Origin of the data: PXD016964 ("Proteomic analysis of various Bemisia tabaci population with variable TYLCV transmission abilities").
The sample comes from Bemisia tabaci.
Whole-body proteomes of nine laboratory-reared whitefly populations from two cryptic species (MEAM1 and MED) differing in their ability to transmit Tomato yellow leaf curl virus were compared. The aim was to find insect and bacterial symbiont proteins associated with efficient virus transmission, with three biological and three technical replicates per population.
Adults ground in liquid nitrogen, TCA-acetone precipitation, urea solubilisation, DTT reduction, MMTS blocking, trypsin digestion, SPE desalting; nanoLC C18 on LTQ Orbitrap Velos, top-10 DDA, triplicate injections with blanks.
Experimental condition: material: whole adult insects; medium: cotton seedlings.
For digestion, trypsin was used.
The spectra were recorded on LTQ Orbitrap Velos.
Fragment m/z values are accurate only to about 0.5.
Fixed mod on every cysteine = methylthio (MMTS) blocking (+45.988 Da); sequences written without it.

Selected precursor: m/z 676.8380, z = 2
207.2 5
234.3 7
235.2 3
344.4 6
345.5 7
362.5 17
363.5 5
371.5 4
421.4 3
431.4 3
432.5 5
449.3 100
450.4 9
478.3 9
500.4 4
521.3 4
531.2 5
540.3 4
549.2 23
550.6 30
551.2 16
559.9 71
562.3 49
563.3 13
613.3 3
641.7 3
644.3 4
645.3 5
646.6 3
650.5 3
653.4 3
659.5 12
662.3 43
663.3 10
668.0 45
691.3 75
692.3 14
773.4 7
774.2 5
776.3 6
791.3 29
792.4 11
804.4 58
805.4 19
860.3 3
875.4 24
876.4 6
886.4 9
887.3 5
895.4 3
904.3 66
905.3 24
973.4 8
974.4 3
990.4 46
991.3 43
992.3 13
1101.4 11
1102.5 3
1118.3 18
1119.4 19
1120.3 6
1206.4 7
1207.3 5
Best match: AYQDALEISQSK
Estimated confidence: near certain, 99%
PTMs: none
Molecular formula: C58H93N15O22
Monoisotopic mass: 1351.6620 Da
Intensity explained: 75%
Cleavages seen: 9 of 11
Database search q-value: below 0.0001
Protein match: 14-3-3 protein zeta (BEMITA_LOCUS724, A0A7S5HG63)
Position in protein: 150-161
Protein's organism: Bemisia tabaci
Residues whose order the peaks leave open: A1-Y2, S9-Q10
Peaks accounted for: 449.3 (y4), 562.3 (y5), 691.3 (y6), 804.4 (y7), 875.4 (y8), 990.4 (y9), 559.9 (y10 2+), 478.3 (b4), 549.2 (b5), 662.3 (b6), 791.3 (b7), 904.3 (b8), 1119.4 (b10), 1206.4 (b11), 531.2 (b5-H2O), 644.3 (b6-H2O), 645.3 (b6-NH3), 773.4 (b7-H2O), 886.4 (b8-H2O), 207.2 (a2), 521.3 (a5), 668.0 (p-H2O 2+), 450.4 (y4 13C), 563.3 (y5 13C), 663.3 (b6 13C), 692.3 (y6 13C), 792.4 (b7 13C), 805.4 (y7 13C), 905.3 (b8 13C), 1120.3 (b10 13C), 1207.3 (b11 13C)